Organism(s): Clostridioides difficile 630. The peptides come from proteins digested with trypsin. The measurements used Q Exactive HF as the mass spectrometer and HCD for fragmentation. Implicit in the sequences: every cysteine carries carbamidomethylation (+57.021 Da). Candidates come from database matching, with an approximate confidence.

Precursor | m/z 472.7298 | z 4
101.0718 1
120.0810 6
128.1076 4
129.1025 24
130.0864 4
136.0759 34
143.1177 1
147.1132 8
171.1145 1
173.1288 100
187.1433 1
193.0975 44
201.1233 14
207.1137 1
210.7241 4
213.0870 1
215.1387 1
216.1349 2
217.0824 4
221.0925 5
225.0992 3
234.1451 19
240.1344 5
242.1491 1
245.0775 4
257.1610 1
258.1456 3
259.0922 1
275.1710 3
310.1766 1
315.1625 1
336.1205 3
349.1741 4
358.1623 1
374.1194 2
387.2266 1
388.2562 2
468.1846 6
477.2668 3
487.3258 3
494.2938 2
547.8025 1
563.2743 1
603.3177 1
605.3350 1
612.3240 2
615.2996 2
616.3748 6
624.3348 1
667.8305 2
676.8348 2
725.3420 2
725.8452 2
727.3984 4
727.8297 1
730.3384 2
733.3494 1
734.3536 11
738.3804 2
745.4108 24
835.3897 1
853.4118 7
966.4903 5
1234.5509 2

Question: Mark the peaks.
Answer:
m/z 120.0810: immonium F
m/z 129.1025: y1-H2O
m/z 130.0864: y1-NH3
m/z 136.0759: immonium Y
m/z 143.1177: LG-CO internal
m/z 147.1132: y1
m/z 171.1145: LG internal
m/z 173.1288: a2
m/z 193.0975: GY-CO internal
m/z 201.1233: b2
m/z 216.1349: y2-H2O
m/z 217.0824: DE-CO internal
m/z 221.0925: GY internal
m/z 234.1451: y2
m/z 240.1344: b3-H2O
m/z 245.0775: DE internal
m/z 258.1456: b3
m/z 259.0922: EE internal
m/z 336.1205: GYD internal
m/z 349.1741: y3
m/z 374.1194: DEE internal
m/z 477.2668: y4
m/z 547.8025: y9++
m/z 563.2743: y14+++
m/z 603.3177: y10-H2O++
m/z 612.3240: y10++
m/z 624.3348: y5
m/z 667.8305: y11-H2O++
m/z 676.8348: y11++
m/z 725.3420: y12-H2O++
m/z 725.8452: y12-NH3++
m/z 734.3536: y12++
m/z 738.3804: y6
m/z 835.3897: y7-H2O
m/z 853.4118: y7
m/z 966.4903: y8

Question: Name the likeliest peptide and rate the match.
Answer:
1. SLGYDEEKIN(deam)NFKDSK	strong, 95%

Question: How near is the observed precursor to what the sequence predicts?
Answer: We calculate m/z 472.7297, so the error is +0.2 ppm.

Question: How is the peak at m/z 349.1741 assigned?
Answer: The peak at m/z 349.1741 belongs to y3, i.e. the last 3 residues (DSK), charge 1+.

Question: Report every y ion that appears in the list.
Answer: y1, y2, y3, y4, y5, y6, y7, y8, y9, y10, y11, y12 and y14.